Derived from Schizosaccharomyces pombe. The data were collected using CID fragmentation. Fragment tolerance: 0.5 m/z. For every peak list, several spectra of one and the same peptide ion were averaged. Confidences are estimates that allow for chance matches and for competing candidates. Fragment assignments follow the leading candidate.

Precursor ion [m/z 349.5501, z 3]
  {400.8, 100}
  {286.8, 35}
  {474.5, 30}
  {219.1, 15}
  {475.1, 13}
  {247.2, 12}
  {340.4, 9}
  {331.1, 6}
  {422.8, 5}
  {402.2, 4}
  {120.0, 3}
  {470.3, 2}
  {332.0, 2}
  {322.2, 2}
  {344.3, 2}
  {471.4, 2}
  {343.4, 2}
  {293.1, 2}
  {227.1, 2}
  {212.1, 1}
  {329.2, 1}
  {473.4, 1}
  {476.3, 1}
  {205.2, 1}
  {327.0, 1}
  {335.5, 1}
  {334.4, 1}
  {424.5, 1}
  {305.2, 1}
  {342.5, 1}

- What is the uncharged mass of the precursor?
  In daltons, 1045.628, from (m/z − 1.00728) × 3.

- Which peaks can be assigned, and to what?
  286.8 (y_5 2+), 344.3 (y_6 2+), 400.8 (y_7 2+), 474.5 (y_8 2+), 247.2 (b_2), 219.1 (a_2), 120.0 (Imm-F)

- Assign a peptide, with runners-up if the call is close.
  VFLDVGLKR [99%]